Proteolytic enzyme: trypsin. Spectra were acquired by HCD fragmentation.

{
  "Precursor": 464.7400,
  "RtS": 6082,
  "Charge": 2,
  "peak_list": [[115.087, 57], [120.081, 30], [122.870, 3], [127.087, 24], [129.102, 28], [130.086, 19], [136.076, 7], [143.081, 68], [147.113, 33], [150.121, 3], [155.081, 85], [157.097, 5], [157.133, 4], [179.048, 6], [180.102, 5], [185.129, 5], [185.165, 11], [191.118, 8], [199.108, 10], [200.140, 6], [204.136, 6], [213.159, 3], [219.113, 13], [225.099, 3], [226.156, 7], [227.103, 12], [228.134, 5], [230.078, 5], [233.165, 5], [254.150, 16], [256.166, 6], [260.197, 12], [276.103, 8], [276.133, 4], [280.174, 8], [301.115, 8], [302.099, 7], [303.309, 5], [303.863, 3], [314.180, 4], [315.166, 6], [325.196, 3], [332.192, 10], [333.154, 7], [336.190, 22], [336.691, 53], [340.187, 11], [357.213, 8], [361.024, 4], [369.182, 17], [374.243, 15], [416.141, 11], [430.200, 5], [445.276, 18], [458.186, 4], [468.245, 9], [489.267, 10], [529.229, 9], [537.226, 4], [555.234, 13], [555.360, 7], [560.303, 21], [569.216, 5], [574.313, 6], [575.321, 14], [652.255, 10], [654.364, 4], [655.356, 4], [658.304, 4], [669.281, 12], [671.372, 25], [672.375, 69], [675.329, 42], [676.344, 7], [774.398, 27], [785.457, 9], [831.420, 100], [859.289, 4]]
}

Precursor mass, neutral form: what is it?
Multiplying (m/z − 1.00728) by 2 gives a neutral mass of 927.465 Da.

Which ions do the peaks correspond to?
127.09 (a2+), 129.10 (y1-H2O+), 130.09 (y1-NH3+), 147.11 (y1+), 155.08 (b2+), 157.10 (internal GV), 200.14 (internal NI-CO), 226.16 (a3+), 228.13 (internal NI), 230.08 (internal DN), 254.15 (b3+), 260.20 (y2+), 301.12 (internal ADN), 302.10 (internal DAD), 357.21 (y3-NH3+), 369.18 (b4+), 374.24 (y3+), 416.14 (internal DADN), 489.27 (y4+), 537.23 (b6-H2O+), 555.23 (b6+), 560.30 (y5+), 652.26 (b7-NH3+), 658.30 (y6-NH3+), 669.28 (b7+), 675.33 (y6+), 774.40 (y7+), 831.42 (y8+)

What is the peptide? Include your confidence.
PGVDADNIK
Conf.: 99%

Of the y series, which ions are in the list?
y1, y2, y3, y4, y5, y6, y7 and y8.

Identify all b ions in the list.
b2, b3, b4, b6 and b7.

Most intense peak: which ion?
The annotation at m/z 831.420 is y8+, which stands for the last 8 residues (GVDADNIK), charge 1+.

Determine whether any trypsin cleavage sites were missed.
No.